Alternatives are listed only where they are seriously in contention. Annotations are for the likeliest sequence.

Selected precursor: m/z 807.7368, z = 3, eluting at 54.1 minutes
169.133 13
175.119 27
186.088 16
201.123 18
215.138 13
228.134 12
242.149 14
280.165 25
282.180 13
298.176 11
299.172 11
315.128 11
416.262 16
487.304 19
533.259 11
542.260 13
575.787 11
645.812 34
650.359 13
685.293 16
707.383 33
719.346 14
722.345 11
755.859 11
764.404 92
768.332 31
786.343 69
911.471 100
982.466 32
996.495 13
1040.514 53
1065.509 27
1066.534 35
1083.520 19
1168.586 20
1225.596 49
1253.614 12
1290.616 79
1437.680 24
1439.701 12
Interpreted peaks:
175.119 y_1
186.088 GQ internal
201.123 VT internal
215.138 TL internal
242.149 AAV internal
280.165 TPV-H2O internal
298.176 TPV internal
299.172 LGQ internal
315.128 GQE internal
416.262 y_4
487.304 y_5
533.259 b_10-H2O^2
542.260 b_10^2
575.787 y_11-H2O^2
650.359 y_6
685.293 b_6
707.383 y_7
722.345 b_7-CH4SO
755.859 b_14^2
764.404 y_8
768.332 b_7-H2O
786.343 b_7
911.471 y_9
982.466 b_9
1040.514 y_10
1065.509 b_10-H2O
1083.520 b_10
1168.586 y_11
1225.596 y_12
1253.614 b_12
What it could be:
1. THLM[Oxidation]DATPVTLGQEFGGYAAAVR [0.98]
PTMs: oxidation on M4 | Chemical formula: C106H165N29O34S | Error: +3.8 ppm | Intensity explained: 76% | Backbone bonds with an ion: 14 of 22 | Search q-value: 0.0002 | Protein: Fumarate hydratase class II (fumC, Q0RCP9) | Residues whose order the peaks leave open: T1-A6, P8-V9, A20-V22

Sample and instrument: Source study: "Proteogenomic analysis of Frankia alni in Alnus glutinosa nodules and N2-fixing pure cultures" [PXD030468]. Taxon: Frankia alni. Conditions of this sample: strain: ACN14a. Protease used: trypsin. Mass spectrometer: Q Exactive HF.